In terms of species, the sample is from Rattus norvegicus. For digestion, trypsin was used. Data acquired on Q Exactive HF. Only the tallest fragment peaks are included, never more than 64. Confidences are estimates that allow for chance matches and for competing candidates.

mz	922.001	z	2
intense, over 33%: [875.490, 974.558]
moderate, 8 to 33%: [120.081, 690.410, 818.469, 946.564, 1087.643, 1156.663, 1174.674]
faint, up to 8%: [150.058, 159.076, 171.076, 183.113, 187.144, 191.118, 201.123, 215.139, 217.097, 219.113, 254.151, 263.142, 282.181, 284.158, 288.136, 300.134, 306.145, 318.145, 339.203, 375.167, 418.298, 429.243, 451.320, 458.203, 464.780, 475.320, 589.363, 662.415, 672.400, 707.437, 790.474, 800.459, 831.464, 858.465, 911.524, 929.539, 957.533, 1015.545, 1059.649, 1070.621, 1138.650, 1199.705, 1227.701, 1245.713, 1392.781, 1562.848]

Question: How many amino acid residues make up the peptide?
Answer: 15 residues in total.

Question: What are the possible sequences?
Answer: (+304.21)-LGNTQGVISAFSTIM, 0.99

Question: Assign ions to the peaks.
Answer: imm(F) at 120.08; y1+ at 150.06; internal SA at 159.08; internal IS-H2O at 183.11; internal TI-CO at 187.14; internal AF-CO at 191.12; internal IS at 201.12; internal TI at 215.14; internal AF at 219.11; y2+ at 263.14; internal SAF-H2O at 288.14; internal SAF at 306.15; b1+ at 418.30; b2+ at 475.32; b3+ at 589.36; a4+ at 662.42; b4-H2O+ at 672.40; b4+ at 690.41; a5+ at 790.47; b5-H2O+ at 800.46; b5+ at 818.47; b6-NH3+ at 858.47; b6+ at 875.49; a7+ at 946.56; b7-NH3+ at 957.53; b7+ at 974.56; a8+ at 1059.65; b8-NH3+ at 1070.62; b8+ at 1087.64; b9-H2O+ at 1156.66; b9+ at 1174.67; b10-H2O+ at 1227.70; b10+ at 1245.71; b11+ at 1392.78; b13-H2O+ at 1562.85